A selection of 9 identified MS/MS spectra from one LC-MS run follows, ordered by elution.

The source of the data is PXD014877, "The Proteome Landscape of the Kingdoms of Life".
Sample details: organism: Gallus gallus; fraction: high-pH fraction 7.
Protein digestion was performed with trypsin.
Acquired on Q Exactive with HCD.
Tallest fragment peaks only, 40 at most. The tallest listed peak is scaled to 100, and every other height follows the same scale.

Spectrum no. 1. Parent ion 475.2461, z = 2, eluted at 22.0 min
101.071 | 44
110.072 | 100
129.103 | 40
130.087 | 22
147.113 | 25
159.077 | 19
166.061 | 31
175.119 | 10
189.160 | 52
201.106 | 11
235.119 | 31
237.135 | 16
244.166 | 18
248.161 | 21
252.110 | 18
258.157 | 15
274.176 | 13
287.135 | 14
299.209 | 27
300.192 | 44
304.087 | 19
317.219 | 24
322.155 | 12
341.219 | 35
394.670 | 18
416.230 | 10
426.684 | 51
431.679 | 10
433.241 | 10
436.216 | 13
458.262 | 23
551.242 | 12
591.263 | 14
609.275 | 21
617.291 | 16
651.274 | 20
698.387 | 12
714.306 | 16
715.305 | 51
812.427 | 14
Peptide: HNGVGGSPPK (confidence 99%)
Cleavages seen: 5 of 9
Interpreted peaks:
- 110.072: immonium H
- 129.103: y1-H2O
- 341.219: y3
- 147.113: y1
- 130.087: y1-NH3
- 609.275: b7
- 252.110: b2
- 244.166: y2
- 812.427: y9
- 591.263: b7-H2O
- 698.387: y8

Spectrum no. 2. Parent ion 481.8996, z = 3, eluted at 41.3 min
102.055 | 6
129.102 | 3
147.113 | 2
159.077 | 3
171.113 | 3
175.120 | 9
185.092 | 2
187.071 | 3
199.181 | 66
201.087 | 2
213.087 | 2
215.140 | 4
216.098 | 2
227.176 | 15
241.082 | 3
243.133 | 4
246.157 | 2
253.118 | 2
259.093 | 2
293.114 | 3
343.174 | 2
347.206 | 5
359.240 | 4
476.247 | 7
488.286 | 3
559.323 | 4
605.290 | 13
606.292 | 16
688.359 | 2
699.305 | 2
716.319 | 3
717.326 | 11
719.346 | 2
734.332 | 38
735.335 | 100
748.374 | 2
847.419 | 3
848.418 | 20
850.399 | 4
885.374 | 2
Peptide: GERPGSDGEAEALR (confidence 90%)
Cleavages seen: 8 of 13
From protein: Tumor suppressor candidate 1 (TUSC1, A0A8V0XNN8)
Interpreted peaks:
- 175.120: y1
- 102.055: immonium E
- 559.323: y5
- 359.240: y3
- 488.286: y4
- 159.077: a2
- 187.071: b2
- 699.305: b7
- 688.359: y6
- 885.374: b9
- 343.174: b3

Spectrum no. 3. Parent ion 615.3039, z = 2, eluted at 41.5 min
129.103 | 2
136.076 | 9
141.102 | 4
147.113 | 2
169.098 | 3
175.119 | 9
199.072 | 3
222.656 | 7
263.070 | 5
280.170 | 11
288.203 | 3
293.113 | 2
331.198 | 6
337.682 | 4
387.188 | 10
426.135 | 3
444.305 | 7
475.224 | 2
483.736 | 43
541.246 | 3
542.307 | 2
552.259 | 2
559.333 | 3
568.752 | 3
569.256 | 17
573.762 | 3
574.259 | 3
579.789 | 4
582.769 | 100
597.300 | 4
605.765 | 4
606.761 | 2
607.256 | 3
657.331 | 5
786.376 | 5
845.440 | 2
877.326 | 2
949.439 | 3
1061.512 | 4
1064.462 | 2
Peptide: APSEDTGLQPSK (confidence 85%)
Cleavages seen: 5 of 11
Interpreted peaks:
- 331.198: y3
- 141.102: a2
- 579.789: y11(2+)
- 1061.512: y10
- 169.098: b2
- 129.103: y1-H2O
- 845.440: y8
- 147.113: y1

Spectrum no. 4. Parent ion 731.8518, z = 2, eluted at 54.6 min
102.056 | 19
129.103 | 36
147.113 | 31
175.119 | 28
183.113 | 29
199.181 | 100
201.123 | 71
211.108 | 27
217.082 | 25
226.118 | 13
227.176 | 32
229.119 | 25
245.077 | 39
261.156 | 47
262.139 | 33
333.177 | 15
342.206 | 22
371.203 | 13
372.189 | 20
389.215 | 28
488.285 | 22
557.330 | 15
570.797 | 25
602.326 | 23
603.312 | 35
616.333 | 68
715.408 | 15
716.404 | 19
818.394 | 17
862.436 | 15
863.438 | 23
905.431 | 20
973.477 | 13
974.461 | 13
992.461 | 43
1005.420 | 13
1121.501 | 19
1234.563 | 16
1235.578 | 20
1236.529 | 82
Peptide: IIDESSSDPSVADK (confidence 99%)
Cleavages seen: 9 of 13
Interpreted peaks:
- 199.181: a2
- 1236.529: y12
- 201.123: internal ID-CO
- 616.333: y6
- 992.461: y10
- 245.077: internal DE
- 129.103: y1-H2O
- 262.139: y2
- 227.176: b2
- 147.113: y1
- 217.082: internal ES
- 229.119: internal ID
- 342.206: b3
- 905.431: y9
- 102.056: immonium E
- 1121.501: y11
- 818.394: y8
- 333.177: y3
- 974.461: y10-H2O

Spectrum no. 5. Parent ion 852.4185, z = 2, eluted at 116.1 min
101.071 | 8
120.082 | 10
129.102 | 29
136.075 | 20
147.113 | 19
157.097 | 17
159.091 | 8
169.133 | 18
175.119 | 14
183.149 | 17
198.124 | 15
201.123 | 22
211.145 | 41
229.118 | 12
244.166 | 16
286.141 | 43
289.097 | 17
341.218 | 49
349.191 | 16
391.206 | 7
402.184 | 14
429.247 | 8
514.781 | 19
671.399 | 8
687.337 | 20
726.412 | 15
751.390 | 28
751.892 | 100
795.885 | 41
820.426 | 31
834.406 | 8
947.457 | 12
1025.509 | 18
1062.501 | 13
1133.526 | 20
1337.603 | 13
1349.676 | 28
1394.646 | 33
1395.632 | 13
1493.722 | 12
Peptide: LPVGGFADLM[Oxidation]GSNGPQK (confidence 90%)
Cleavages seen: 10 of 16
Interpreted peaks:
- 795.885: y16(2+)
- 211.145: b2
- 1394.646: y14
- 820.426: precursor-CH4SO(2+)
- 129.102: y1-H2O
- 1133.526: y11
- 687.337: y7
- 147.113: y1
- 183.149: a2
- 1062.501: y10
- 1337.603: y13
- 947.457: y9
- 1493.722: y15
- 120.082: immonium F
- 101.071: immonium Q
- 429.247: y4

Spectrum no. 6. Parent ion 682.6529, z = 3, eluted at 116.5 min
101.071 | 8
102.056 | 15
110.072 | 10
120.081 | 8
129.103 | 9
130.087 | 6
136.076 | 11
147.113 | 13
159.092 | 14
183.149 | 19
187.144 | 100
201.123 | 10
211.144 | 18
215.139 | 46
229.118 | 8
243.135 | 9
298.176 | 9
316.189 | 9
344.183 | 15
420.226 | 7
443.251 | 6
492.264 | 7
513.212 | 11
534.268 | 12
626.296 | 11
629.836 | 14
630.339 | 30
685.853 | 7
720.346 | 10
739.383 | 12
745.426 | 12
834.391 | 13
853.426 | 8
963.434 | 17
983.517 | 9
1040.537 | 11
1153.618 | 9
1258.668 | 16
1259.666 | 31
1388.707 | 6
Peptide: M[Oxidation]VEHILNTEENWNSWK (confidence 99%)
Cleavages seen: 10 of 15
Interpreted peaks:
- 963.434: y7
- 102.056: immonium E
- 159.092: immonium W
- 834.391: y6
- 147.113: y1
- 739.383: b6
- 534.268: y4
- 626.296: b5
- 513.212: b4
- 720.346: y5
- 110.072: immonium H
- 129.103: y1-H2O
- 853.426: b7
- 420.226: y3
- 130.087: y1-NH3

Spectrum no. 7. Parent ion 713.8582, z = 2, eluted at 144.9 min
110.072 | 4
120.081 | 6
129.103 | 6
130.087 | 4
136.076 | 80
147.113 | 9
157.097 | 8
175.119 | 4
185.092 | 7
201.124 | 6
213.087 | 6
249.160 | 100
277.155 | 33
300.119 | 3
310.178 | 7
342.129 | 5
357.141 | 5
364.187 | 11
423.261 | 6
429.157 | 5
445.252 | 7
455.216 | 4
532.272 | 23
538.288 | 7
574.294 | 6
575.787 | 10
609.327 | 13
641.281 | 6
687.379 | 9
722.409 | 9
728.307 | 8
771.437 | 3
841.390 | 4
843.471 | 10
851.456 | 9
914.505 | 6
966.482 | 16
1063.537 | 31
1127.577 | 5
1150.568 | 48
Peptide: YISPDELADLYK (confidence 99%)
Cleavages seen: 10 of 11
From protein: phosphopyruvate hydratase (eno1b, Q6PC89)
Interpreted peaks:
- 249.160: a2
- 136.076: immonium Y
- 1150.568: y10
- 277.155: b2
- 1063.537: y9
- 532.272: y9(2+)
- 966.482: y8
- 609.327: y5
- 364.187: b3
- 575.787: y10(2+)
- 147.113: y1
- 851.456: y7
- 722.409: y6
- 157.097: internal SP-CO
- 310.178: y2
- 538.288: y4
- 185.092: internal SP
- 641.281: internal PDELAD
- 201.124: internal IS
- 423.261: y3
- 213.087: internal PD
- 129.103: y1-H2O
- 342.129: internal PDE
- 130.087: y1-NH3
- 455.216: internal PDEL
- 300.119: internal SPD
Apparently also in the isolation window: KPALPYTPGSDVAGVIEGVGGR, charge 3, m/z 714.05; its peaks: y1 175.119, y5 445.252, y6 574.294, y7 687.379, y9 843.471, y10 914.505, b11 1127.577

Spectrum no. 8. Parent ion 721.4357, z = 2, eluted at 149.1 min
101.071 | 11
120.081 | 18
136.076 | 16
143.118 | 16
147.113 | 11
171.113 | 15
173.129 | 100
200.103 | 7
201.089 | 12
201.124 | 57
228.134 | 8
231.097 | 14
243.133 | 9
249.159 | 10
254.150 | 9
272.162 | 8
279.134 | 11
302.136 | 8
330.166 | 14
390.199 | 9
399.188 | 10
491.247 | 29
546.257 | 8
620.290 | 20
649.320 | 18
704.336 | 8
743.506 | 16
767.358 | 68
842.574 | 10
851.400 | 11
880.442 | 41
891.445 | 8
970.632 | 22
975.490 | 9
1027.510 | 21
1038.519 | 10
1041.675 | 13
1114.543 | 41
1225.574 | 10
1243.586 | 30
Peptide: AVTEAGAVGTLLIVK (confidence 99%)
Cleavages seen: 7 of 14
From protein: Triokinase/FMN cyclase (TKFC, A0A8V0ZBY4)
Interpreted peaks:
- 970.632: y10
- 743.506: y7
- 143.118: a2
- 171.113: b2
- 1041.675: y11
- 147.113: y1
- 842.574: y8
- 254.150: b3-H2O
- 272.162: b3

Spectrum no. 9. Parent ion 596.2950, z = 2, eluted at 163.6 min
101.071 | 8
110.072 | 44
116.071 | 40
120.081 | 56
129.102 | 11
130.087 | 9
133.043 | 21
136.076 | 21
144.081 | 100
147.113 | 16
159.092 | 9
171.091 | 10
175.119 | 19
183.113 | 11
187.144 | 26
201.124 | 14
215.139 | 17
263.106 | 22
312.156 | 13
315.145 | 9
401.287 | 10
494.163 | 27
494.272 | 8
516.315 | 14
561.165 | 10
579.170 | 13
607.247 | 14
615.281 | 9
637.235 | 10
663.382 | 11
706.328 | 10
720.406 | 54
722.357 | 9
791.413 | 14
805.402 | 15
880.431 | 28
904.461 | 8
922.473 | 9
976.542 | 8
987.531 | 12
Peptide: [Gln->pyro-Glu]-QTVC[Carbamidomethyl]GFDLLR (confidence 99%)
Cleavages seen: 6 of 9
Interpreted peaks:
- 120.081: immonium F
- 720.406: y6
- 880.431: y7
- 133.043: immonium C(cam)
- 175.119: y1
- 516.315: y4
- 312.156: b3
- 663.382: y5
- 401.287: y3
- 101.071: immonium Q